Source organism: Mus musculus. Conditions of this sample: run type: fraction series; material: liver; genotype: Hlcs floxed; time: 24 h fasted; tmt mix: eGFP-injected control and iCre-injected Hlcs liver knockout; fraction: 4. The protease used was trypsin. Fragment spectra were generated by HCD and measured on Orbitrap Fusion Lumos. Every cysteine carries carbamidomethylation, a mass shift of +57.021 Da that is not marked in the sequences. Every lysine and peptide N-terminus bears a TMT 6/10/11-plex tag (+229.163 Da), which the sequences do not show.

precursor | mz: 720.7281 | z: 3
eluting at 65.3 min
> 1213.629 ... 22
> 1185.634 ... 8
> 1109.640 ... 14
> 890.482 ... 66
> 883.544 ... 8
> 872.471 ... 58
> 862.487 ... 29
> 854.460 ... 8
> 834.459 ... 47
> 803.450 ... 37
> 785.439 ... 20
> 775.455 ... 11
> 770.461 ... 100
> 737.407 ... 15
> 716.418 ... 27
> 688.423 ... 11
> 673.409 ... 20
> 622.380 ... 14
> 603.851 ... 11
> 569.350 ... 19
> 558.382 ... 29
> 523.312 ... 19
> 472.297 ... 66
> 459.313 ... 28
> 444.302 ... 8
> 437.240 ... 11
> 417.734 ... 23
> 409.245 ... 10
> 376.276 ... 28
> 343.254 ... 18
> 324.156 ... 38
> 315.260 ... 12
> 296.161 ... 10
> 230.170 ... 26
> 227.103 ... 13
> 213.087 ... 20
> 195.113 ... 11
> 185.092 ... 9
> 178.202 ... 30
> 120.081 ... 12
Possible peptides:
1) IEPFSSPPELPDVM[Oxidation]K [99%]
Modifications: oxidation on M14 | Elemental formula: C93[13C]8H160N18[15N]2O29S | Monoisotopic mass: 2159.1590 Da | Explained intensity: 93% | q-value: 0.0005 | From protein: Elongin-B (Elob, P62869) | Protein positions: 90-104 | Organism: Mus musculus | Neutral mass: 2159.162 Da
Annotated peaks: 120.081 is Imm-F | 185.092 is int SP | 195.113 is int PP | 213.087 is int PD | 227.103 is int EP | 230.170 is tag ion | 315.260 is a1 | 324.156 is int PPE | 343.254 is b1 | 376.276 is y1 | 417.734 is y5(2+) | 437.240 is int PPEL | 444.302 is a2 | 459.313 is y2-CH4SO | 472.297 is b2 | 523.312 is y2 | 558.382 is y3-CH4SO | 569.350 is b3 | 622.380 is y3 | 673.409 is y4-CH4SO | 688.423 is a4 | 716.418 is b4 | 737.407 is y4 | 770.461 is y5-CH4SO | 775.455 is a5 | 785.439 is b5-H2O | 803.450 is b5 | 834.459 is y5 | 862.487 is a6 | 872.471 is b6-H2O | 883.544 is y6-CH4SO | 890.482 is b6 | 1109.640 is y8-CH4SO | 1185.634 is a9 | 1213.629 is b9